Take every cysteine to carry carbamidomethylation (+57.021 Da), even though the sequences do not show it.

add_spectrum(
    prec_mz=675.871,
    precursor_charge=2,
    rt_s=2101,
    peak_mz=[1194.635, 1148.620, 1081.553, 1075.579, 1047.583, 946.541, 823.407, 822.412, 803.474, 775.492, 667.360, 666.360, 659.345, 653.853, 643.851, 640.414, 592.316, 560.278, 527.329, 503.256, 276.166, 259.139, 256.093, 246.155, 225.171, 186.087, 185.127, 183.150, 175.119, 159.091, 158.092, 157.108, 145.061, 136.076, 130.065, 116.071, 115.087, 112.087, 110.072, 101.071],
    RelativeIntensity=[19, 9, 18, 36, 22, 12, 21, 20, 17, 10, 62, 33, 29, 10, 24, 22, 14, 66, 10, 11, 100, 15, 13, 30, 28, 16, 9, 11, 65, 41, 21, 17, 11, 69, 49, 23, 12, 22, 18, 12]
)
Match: RISGLIYE(+14.02)ETR (0.85)
Molecular formula: C59H99N17O19 | Cleavages seen: 8 of 10 | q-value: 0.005 | Measured neutral mass: 1349.727 Da | Stretches of unproven order: S3-L5
Annotation:
112.087	imm R-NH3
136.076	imm Y
145.061	int SG
157.108	y1-H2O+
158.092	y1-NH3+
175.119	y1+
259.139	y2-NH3+
276.166	y2+
527.329	b5+
640.414	b6+
667.360	parent-NH3++
803.474	b7+
946.541	b8+
1047.583	a9+
1075.579	b9+
1081.553	y9+
1194.635	y10+

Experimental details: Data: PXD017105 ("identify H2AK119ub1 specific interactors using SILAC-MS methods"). Organism: Homo sapiens. The sample: strain: HEK293T; material: nuclear extract pull-down; extract: mononucleosome pull-down, in-gel digest; bait: H2AK119ub1 mononucleosome and unmodified H2A mononucleosome mixed. Digestion of the proteins employed trypsin. MS/MS on Q Exactive, fragmentation by HCD.